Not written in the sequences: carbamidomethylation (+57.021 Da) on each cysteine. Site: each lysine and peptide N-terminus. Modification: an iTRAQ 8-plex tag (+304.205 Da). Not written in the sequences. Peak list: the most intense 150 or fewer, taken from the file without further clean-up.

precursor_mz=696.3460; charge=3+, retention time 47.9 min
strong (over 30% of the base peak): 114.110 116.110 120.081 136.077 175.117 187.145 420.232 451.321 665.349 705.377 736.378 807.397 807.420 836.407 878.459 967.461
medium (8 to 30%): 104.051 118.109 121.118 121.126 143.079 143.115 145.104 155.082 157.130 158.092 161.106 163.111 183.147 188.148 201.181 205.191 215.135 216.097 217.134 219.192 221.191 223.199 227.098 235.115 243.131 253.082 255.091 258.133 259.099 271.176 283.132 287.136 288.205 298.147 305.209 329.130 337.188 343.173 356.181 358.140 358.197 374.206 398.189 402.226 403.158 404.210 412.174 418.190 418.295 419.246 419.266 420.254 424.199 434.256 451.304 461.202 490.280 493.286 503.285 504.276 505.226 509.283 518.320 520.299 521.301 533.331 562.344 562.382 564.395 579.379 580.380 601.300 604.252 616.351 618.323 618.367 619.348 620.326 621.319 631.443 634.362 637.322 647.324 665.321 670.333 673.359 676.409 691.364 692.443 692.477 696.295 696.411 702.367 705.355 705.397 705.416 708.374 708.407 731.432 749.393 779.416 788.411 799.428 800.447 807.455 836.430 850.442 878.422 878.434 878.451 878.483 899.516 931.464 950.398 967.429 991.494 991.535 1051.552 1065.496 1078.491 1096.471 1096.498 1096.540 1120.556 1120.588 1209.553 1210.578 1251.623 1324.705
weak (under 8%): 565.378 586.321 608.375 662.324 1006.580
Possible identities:
- DTSGAAALEMMSQAMIR (almost certain, 99%)
PTMs: only the fixed ones | Molecular formula: C78[13C]7H147N24[15N]O29S3 | Theoretical neutral mass: 2086.0164 Da | Precursor mass error: -0.1 ppm | Intensity explained: 35% | Backbone bonds with an ion: 13 of 16 | Protein match: RNA polymerase II-associated factor 1 homolog (PAF1, A0ABI7X4R8) | Protein positions: 231-247 | Species: Felis catus | Order taken from the database: T2-G4, S12-Q13
Fragment assignments: 104.05 [M immonium] | 114.11 [reporter] | 116.11 [reporter] | 118.11 [reporter] | 121.12 [reporter] | 158.09 [y1-NH3] | 175.12 [y1] | 216.10 [internal SGA] | 271.18 [y2-NH3] | 287.14 [internal SQA] | 288.21 [y2] | 402.23 [y3-NH3] | 419.25 [y3] | 420.23 [b1] | 490.28 [y4] | 493.29 [a2] | 503.29 [b2-H2O] | 647.32 [b4-H2O] | 665.35 [b4] | 705.38 [y6] | 736.38 [b5] | 807.42 [b6] | 836.41 [y7] | 878.45 [b7] | 967.46 [y8] | 991.54 [b8] | 1078.49 [y9-H2O] | 1096.50 [y9] | 1120.59 [b9] | 1251.62 [b10]

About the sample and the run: This sample is of Felis catus origin. Experimental condition: time: 7 days post-infection. Cleaved with trypsin. Run on TripleTOF 5600.